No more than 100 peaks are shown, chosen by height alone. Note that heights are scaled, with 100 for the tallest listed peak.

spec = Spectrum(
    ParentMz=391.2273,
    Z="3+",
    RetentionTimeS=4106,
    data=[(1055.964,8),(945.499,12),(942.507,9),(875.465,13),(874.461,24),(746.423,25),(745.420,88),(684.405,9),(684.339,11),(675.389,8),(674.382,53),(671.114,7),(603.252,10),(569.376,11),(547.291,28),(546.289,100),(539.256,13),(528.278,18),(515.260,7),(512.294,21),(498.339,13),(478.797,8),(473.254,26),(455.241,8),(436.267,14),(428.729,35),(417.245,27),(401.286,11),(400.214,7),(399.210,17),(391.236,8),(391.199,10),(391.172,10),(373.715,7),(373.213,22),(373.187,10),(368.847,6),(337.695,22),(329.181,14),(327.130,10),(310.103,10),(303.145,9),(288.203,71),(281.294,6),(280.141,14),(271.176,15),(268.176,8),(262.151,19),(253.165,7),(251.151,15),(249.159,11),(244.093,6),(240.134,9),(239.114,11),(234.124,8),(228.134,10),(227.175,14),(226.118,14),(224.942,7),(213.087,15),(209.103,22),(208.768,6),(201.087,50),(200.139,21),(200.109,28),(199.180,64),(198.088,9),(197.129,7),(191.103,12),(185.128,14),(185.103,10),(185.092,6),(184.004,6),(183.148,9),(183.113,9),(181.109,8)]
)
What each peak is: 288.203 is y2; 417.245 is y3; 546.289 is y4; 674.382 is y5; 337.695 is y5²⁺; 745.420 is y6; 373.213 is y6²⁺; 874.461 is y7; 945.499 is y8; 473.254 is y8²⁺; 227.175 is b2; 271.176 is y2-NH3; 528.278 is y4-H2O; 329.181 is y5-NH3²⁺; 428.729 is y7-H2O²⁺; 199.180 is a2; 185.128 is int IA; 200.139 is int AK; 201.087 is int AE; 373.715 is y6²⁺ 13C; 547.291 is y4 13C; 675.389 is y5 13C; 746.423 is y6 13C; 875.465 is y7 13C
Best candidate: LIAEAKEELR, probability 0.99
Monoisotopic mass: 1170.6608 Da | Precursor mass error: -0.7 ppm | Intensity explained: 58% | Bonds covered: 7 of 9 | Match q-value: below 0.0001 | Protein match: Cysteine-rich CWC (CT0186, Q8KFY4) | Protein positions: 63-72 | Organism: Chlorobaculum tepidum | Order not shown by the fragments: L9-R10

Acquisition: In terms of species, the sample is from Chlorobaculum tepidum TLS. Recorded for this sample: material: whole cell lysate; time: 20 hours post incubation. The proteins were cleaved with trypsin. Ions fragmented via HCD.